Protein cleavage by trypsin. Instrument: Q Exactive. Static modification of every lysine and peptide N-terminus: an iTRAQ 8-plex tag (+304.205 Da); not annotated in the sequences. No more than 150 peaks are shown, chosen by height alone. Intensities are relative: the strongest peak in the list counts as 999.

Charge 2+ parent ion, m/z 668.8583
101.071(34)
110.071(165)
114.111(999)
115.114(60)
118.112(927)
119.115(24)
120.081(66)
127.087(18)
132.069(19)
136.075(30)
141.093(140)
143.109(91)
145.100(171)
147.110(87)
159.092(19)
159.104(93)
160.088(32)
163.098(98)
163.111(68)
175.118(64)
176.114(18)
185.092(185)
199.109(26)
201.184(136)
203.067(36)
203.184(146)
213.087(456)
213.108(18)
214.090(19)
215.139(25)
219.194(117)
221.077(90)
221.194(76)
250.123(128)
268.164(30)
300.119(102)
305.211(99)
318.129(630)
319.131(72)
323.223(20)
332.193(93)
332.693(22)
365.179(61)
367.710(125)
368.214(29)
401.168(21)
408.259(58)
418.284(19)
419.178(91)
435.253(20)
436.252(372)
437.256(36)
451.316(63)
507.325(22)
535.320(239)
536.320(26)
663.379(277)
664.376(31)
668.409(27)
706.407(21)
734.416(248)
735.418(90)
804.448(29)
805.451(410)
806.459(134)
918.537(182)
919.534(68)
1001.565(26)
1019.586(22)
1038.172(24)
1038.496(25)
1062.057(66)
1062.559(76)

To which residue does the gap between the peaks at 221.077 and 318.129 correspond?
The distance between the peaks is 97.052, which fits the residue mass of proline (P), 97.053.

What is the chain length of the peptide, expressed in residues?
Its length is 10 residues.

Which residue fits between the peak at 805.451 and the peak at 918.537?
Peak-to-peak difference 113.086; matches leucine or isoleucine (L/I), residue mass 113.084.

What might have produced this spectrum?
{"MVQAALTPDS": 0.99}

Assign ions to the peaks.
y2 (221.077), y3 (318.129), y4 (419.178), b1 (436.252), b2 (535.320), b3 (663.379), b4 (734.416), b5 (805.451), b6 (918.537), b7 (1019.586), y2-H2O (203.067), y3-H2O (300.119), y4-H2O (401.168), b7-H2O (1001.565), a1 (408.259), a2 (507.325), internal PD-CO (185.092), internal TP (199.109), internal PD (213.087), internal LT (215.139), imm. Q (101.071), tag ion (305.211), reporter ion (114.111), reporter ion (115.114), reporter ion (118.112), reporter ion (119.115), internal PD+i (214.090), y3+i (319.131), b1+i (437.256), b2+i (536.320), b3+i (664.376), b4+i (735.418), b5+i (806.459), b6+i (919.534)

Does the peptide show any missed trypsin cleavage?
Missed sites: 0.

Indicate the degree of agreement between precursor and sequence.
Expected m/z 668.8578; deviation +0.7 ppm.

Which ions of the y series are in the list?
y2, y3 and y4.

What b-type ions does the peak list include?
b1, b2, b3, b4, b5, b6 and b7.